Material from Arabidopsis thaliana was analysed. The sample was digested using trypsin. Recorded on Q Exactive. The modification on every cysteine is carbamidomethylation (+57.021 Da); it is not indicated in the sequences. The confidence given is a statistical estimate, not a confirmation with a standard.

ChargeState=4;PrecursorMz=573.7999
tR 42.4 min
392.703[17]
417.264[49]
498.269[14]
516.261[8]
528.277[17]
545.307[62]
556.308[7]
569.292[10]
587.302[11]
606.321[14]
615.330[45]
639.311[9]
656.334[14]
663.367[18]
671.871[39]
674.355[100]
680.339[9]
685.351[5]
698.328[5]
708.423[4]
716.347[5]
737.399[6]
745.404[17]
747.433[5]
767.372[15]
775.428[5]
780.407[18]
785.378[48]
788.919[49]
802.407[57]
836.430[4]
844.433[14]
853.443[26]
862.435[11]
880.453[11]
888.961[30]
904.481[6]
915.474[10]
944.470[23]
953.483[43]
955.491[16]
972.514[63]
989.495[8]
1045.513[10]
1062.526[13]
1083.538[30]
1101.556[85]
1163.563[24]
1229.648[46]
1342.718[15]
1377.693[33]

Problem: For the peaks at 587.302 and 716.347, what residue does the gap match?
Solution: The match is glutamate (E): gap 129.045, residue mass 129.043.

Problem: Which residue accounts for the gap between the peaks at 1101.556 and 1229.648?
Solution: Measured gap 128.092 versus residue mass 128.095: a match to lysine (K).

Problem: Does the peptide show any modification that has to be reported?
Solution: Nope.

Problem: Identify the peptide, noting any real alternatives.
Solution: {"TLTAEAESFLKEGIQEQLER": "99%"}

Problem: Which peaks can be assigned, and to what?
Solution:
545.307	y4
674.355	y5
802.407	y6
972.514	y8
1101.556	y9
1229.648	y10
615.330	y10^2
671.871	y11^2
745.404	y12^2
788.919	y13^2
853.443	y14^2
569.292	y14^3
888.961	y15^2
953.483	y16^2
516.261	b5
587.302	b6
716.347	b7
1377.693	b13
528.277	y4-NH3
656.334	y5-H2O
392.703	y6-H2O^2
955.491	y8-NH3
1083.538	y9-H2O
606.321	y10-H2O^2
780.407	y13-NH3^2
844.433	y14-H2O^2
880.453	y15-NH3^2
944.470	y16-H2O^2
698.328	b7-H2O
785.378	b8-H2O
1045.513	b10-H2O
680.339	b13-H2O^2

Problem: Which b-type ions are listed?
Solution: b5, b6, b7 and b13.